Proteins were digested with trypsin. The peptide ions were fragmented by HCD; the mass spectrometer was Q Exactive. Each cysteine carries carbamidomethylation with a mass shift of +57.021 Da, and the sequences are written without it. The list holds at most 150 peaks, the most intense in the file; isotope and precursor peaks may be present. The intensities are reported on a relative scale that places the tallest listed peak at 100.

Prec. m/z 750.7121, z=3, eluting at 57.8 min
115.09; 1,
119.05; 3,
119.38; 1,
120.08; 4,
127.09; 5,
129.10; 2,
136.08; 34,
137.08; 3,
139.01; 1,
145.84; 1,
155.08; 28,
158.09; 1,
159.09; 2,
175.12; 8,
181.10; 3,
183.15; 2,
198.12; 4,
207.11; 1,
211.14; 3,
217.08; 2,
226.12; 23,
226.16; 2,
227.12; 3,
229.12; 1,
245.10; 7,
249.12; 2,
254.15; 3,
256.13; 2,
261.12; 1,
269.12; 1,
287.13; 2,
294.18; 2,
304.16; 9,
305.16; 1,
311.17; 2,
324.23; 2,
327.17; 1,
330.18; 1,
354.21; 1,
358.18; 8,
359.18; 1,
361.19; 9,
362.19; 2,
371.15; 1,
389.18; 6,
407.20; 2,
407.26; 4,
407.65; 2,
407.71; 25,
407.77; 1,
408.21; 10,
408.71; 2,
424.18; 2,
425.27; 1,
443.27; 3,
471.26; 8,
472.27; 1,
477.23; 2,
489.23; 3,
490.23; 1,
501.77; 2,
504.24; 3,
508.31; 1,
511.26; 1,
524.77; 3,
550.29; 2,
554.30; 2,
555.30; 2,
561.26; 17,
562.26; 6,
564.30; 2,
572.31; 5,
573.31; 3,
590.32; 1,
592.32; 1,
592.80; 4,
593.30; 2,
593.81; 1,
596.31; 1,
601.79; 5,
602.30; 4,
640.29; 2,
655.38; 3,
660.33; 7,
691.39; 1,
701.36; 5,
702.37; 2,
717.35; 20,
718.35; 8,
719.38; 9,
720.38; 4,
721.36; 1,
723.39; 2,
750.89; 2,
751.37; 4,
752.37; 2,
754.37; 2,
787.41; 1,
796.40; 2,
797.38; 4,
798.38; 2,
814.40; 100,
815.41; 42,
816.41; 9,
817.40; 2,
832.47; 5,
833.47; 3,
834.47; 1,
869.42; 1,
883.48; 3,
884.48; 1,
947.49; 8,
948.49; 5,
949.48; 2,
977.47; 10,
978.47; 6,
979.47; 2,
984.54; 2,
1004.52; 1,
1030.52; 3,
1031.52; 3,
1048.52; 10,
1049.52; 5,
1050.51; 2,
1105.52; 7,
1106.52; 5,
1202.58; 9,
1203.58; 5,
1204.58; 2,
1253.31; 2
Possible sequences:
- M(+15.99)PIITFIDTPGAYPGVGAEER 0.50
- M(+15.99)PLITFIDTPGAYPGVGAEER 0.50
The sequence fits with Ile and with Leu.
Precursor neutral mass: 2249.114 Da
What each peak is for the first candidate:
  120.08 immonium F
  127.09 internal-PG-CO
  136.08 immonium Y
  137.08 immonium Y 13C
  155.08 internal-PG
  158.09 y1-NH3
  175.12 y1
  181.10 b2-CH4SO
  183.15 internal-PI-CO
  211.14 internal-PI
  226.12 internal-PGA
  227.12 internal-PGA 13C
  229.12 internal-ID
  245.10 b2
  249.12 internal-TF
  254.15 internal-PGV
  256.13 internal-TPG
  261.12 internal-YP
  287.13 y2-NH3
  294.18 b3-CH4SO
  304.16 y2
  311.17 internal-PGVG
  324.23 internal-PII
  327.17 internal-TPGA
  330.18 a3
  358.18 b3
  359.18 b3 13C
  371.15 internal-DTPG
  407.26 b4-CH4SO
  407.71 y8++
  408.21 y8++ 13C
  408.71 y8++ 13C2
  443.27 a4
  471.26 b4
  472.27 b4 13C
  477.23 internal-TFID
  489.23 y9++
  504.24 y4
  508.31 b5-CH4SO
  554.30 b5-H2O
  561.26 y5
  562.26 y5 13C
  572.31 b5
  573.31 b5 13C
  601.79 y12++
  602.30 y12++ 13C
  655.38 b6-CH4SO
  660.33 y6
  701.36 b6-H2O
  702.37 b6-H2O 13C
  717.35 y7
  718.35 y7 13C
  719.38 b6
  796.40 y8-H2O
  797.38 y8-NH3
  798.38 y8-NH3 13C
  814.40 y8
  815.41 y8 13C
  816.41 y8 13C2
  832.47 b7
  833.47 b7 13C
  834.47 b7 13C2
  947.49 b8
  948.49 b8 13C
  977.47 y9
  978.47 y9 13C
  979.47 y9 13C2
  984.54 b9-CH4SO
  1030.52 b9-H2O
  1031.52 b9-H2O 13C
  1048.52 b9
  1105.52 y11
  1106.52 y11 13C
  1202.58 y12
  1203.58 y12 13C
  1204.58 y12 13C2